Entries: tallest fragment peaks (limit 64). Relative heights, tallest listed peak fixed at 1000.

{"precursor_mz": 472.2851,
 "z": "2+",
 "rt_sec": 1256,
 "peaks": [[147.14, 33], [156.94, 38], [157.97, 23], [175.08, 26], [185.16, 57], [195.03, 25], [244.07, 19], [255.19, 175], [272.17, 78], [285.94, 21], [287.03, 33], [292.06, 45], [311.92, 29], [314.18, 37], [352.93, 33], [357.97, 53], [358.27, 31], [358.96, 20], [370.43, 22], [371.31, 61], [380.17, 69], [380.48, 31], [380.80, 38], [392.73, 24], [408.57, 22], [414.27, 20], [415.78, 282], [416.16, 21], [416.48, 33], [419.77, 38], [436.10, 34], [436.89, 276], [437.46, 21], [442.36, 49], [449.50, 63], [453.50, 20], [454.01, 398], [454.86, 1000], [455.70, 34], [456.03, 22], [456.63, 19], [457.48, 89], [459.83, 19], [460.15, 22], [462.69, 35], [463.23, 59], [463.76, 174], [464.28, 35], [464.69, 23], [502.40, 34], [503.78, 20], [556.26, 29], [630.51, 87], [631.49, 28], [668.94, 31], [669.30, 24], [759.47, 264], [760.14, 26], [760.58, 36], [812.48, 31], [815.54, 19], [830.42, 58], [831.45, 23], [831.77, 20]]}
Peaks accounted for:
147.14 y1+ +K
502.40 y4+ +NLK
630.51 y5+ +Q
759.47 y6+ +E
830.42 y7+ +A
415.78 y7++
185.16 b2+ +IA
314.18 b3+ +E
442.36 b4+ +Q
556.26 b5+ +N
669.30 b6+ +L
812.48 y7-H2O+
631.49 y5+ isotope
831.45 y7+ isotope
Sequence: IAEQNLKK
Certainty: near certain, 99%
PTMs: none | Formula: C41H74N12O13 | Cleavages seen: 7 of 7 | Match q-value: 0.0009 | Measured neutral mass: 942.556 Da

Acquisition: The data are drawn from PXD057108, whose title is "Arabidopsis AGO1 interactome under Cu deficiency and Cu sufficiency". Sample origin: Arabidopsis thaliana. The study searches for proteins interacting with ARGONAUTE 1 (AGO1) in Arabidopsis seedlings grown under copper deficiency or copper sufficiency. Twin-Strep-tagged AGO1 complexes from independent transgenic lines were affinity purified and identified by tandem MS, with a TST-GFP line as a control for nonspecific binding. Seedlings grown 12 days on Cu-sufficient or Cu-deficient plates; TST-AGO1 complexes purified on Strep-Tactin XT; short SDS-PAGE, in-gel trypsin digestion, C18 desalting; nanoLC C18 60 min gradient, Orbitrap Fusion positive DDA Top50 with CID ion-trap MS/MS. Conditions of this sample: strain: Col-0; material: seedlings; time: 12 days growth; extract: Strep-Tactin affinity purification of TST-AGO1 complexes. The digesting enzyme was trypsin. Mass spectrometer: Orbitrap Fusion. Fragmentation method: CID. Low-resolution MS/MS; allow 0.5 m/z on fragment masses.